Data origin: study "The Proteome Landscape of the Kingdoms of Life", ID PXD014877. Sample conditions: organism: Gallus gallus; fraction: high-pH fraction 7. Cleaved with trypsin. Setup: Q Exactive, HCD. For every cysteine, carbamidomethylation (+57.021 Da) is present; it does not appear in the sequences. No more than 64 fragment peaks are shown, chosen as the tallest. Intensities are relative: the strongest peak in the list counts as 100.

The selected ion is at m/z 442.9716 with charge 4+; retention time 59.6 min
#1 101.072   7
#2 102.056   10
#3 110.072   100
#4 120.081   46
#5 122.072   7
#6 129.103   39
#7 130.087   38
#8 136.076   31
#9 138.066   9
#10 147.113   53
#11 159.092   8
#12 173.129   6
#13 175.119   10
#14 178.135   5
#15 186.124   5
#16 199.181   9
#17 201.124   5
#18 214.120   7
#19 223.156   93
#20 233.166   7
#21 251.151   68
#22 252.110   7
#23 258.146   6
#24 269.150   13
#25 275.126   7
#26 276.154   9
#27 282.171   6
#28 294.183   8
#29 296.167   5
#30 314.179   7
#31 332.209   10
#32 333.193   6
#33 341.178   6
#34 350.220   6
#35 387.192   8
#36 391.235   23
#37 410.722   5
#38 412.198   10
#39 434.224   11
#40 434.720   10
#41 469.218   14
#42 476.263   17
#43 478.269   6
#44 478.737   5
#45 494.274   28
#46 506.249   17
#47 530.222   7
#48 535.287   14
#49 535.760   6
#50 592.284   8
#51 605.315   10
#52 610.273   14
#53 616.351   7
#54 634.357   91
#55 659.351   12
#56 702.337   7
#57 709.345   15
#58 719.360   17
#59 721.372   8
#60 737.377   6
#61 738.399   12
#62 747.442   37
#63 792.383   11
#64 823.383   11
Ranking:
1. HHATYVNNLNVTEEK: 99%
Modifications: none | Elemental formula: C76H117N23O26 | Calculated monoisotopic mass: 1767.8540 Da | Mass error: +1.9 ppm | Backbone bonds with an ion: 10 of 14 | Residues the ladder does not order: A3-Y5, T12-E13
Marked peaks: {"E immonium": 102.056, "H immonium": 110.072, "y1-H2O": 129.103, "y1-NH3": 130.087, "Y immonium": 136.076, "b2^2+": 138.066, "y1": 147.113, "y2-H2O": 258.146, "b2": 275.126, "y2": 276.154, "y3-H2O": 387.192, "b7^2+": 412.198, "b8^2+": 469.218, "y4": 506.249, "y5": 605.315, "b5": 610.273, "y6-NH3": 702.337, "b6": 709.345, "y6": 719.360, "b7": 823.383}